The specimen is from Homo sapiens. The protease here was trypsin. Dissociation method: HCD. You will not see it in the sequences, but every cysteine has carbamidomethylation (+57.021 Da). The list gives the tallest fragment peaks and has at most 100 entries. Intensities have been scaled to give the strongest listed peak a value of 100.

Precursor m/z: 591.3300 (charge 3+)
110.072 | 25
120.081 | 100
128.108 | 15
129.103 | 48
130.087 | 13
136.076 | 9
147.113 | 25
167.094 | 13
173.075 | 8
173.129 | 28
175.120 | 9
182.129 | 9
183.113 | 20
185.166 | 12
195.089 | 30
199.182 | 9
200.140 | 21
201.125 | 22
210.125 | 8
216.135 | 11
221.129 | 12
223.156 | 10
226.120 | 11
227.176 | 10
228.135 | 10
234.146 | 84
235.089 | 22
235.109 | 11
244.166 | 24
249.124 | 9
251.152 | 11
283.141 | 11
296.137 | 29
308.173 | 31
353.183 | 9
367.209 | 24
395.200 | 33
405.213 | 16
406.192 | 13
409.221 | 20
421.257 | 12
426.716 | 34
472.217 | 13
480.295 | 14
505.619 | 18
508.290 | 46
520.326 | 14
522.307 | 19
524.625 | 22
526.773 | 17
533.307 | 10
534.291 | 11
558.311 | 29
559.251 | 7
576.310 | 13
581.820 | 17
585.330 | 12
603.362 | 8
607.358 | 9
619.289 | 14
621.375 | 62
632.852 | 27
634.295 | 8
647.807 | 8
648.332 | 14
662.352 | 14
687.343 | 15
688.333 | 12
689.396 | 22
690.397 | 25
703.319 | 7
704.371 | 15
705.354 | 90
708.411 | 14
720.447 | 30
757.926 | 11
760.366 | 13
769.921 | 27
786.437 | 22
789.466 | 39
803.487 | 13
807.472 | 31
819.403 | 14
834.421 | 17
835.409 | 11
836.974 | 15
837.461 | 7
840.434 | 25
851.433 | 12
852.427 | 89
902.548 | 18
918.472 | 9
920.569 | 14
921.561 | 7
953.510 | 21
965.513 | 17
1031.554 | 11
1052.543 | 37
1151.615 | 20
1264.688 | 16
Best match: VTGHILVSLFGNKGN[+0.9840]SK
Conf.: high
Other possibilities: VTGHILVSLFGN[+0.9840]KGNSK (very low)
Mods: deamidation on N15
Elemental formula: C79H130N22O24
Error: +3.0 ppm
Explained intensity: 73%
Cleavages seen: 15 of 16
Protein: Pancreatic triacylglycerol lipase (PNLIP, P16233)
Taxon: Homo sapiens
Fragment annotation (top candidate):
  110.072 immonium H
  120.081 immonium F
  129.103 y1-H2O
  130.087 y1-NH3
  147.113 y1
  173.129 a2
  183.113 b2-H2O
  195.089 y4-NH3 2+
  199.182 IL-CO internal
  201.125 b2
  216.135 y2-H2O
  223.156 HI-CO internal
  227.176 IL internal
  234.146 y2
  251.152 HI internal
  296.137 TGH internal
  308.173 GHI internal
  353.183 y7 2+
  367.209 a4
  395.200 b4
  405.213 SLFG internal
  406.192 y4
  409.221 TGHI internal
  421.257 GHIL internal
  426.716 y8 2+
  480.295 a5
  505.619 y14 3+
  508.290 b5
  524.625 y15 3+
  526.773 y10 2+
  534.291 y5
  558.311 y16 3+
  576.310 y11 2+
  585.330 prec-H2O 3+
  603.362 b6-H2O
  621.375 b6
  632.852 y12 2+
  648.332 y6
  687.343 y7-H2O
  688.333 y7-NH3
  689.396 y13 2+
  705.354 y7
  720.447 b7
  757.926 y14 2+
  769.921 b15 2+
  786.437 y15 2+
  789.466 b8-H2O
  807.472 b8
  834.421 y8-H2O
  835.409 y8-NH3
  852.427 y8
  902.548 b9-H2O
  920.569 b9
  965.513 y9
  1052.543 y10
  1151.615 y11
  1264.688 y12